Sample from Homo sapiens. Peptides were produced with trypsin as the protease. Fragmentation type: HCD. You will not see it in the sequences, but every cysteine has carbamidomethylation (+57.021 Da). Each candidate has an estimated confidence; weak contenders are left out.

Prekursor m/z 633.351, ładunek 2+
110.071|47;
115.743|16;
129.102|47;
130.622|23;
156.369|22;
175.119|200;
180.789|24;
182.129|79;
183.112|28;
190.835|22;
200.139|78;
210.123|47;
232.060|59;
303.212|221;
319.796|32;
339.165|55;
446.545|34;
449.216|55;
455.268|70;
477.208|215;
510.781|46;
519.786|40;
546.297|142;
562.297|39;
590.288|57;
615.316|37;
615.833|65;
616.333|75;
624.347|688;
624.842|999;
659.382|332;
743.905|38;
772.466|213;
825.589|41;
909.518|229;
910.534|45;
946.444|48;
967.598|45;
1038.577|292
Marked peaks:
ion	m/z
Imm-H	110.071
y1	175.119
a2	200.139
b2-H2O	210.123
y2	303.212
b3-H2O	339.165
y7(2+)	455.268
b4-NH3	477.208
y8-H2O(2+)	510.781
y8(2+)	519.786
y4	546.297
b5-NH3	590.288
prec-H2O(2+)	624.347
prec-NH3(2+)	624.842
y5	659.382
y6	772.466
y7	909.518
y8	1038.577
Match: QVEHILNEKR [confident, 99%]
Modified residues: none
Formula: C54H92N18O17
Calculated mass: 1264.6888 Da
Share of listed intensity explained: 82%
Bonds covered: 7 of 9
Protein match: cAMP-dependent protein kinase catalytic subunit gamma (PRKACG, P22612)
Species: Homo sapiens